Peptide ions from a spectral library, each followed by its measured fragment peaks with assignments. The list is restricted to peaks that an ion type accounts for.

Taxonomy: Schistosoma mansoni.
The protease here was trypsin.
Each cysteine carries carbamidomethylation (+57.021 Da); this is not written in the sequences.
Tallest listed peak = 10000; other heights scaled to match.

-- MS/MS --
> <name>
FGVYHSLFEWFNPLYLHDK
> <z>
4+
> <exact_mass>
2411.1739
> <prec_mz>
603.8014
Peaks
374.207;2227(internal-PLY) 399.198;8708(y3) 512.279;4646(y4) 529.242;1224(internal-YLHD) 675.346;10000(y5) 691.317;1910(b6) 739.375;1394(internal-PLYLHD) 788.422;1433(y6) 804.402;6177(b7) 885.478;7567(y7)
933.450;2231(b8-H2O) 951.478;2292(b8) 1080.509;9292(b9)
Conf.: 0.99

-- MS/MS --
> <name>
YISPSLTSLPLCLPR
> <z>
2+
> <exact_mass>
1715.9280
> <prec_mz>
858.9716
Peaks
136.076;2084(imm(Y)) 157.097;511(internal-SP-CO) 167.081;417(internal-SP-H2O) 173.128;163(internal-IS-CO) 175.119;251(y1) 185.092;1013(internal-SP) 201.123;375(internal-IS) 215.139;148(internal-LT) 249.160;2898(a2) 254.114;680(internal-SPS-H2O)
272.124;207(internal-SPS) 272.171;755(y2) 277.154;1112(b2) 280.165;738(internal-ISP-H2O) 298.176;542(internal-ISP) 302.172;135(internal-SLT) 364.188;190(b3) 371.175;170(internal-PLC) 385.256;292(y3) 399.224;411(internal-PSLT)
484.259;115(internal-LPLC) 486.256;149(internal-PSLTS) 545.288;209(y4) 658.371;227(y5) 738.391;238(y6-NH3) 755.422;10000(y6) 868.510;1567(y7) 955.540;4385(y8) 1056.586;7065(y9) 1169.664;1248(y10)
1238.686;138(y11-H2O) 1256.703;1864(y11) 1335.747;151(y12-H2O) 1353.755;3274(y12) 1440.785;2346(y13)
Conf.: 0.99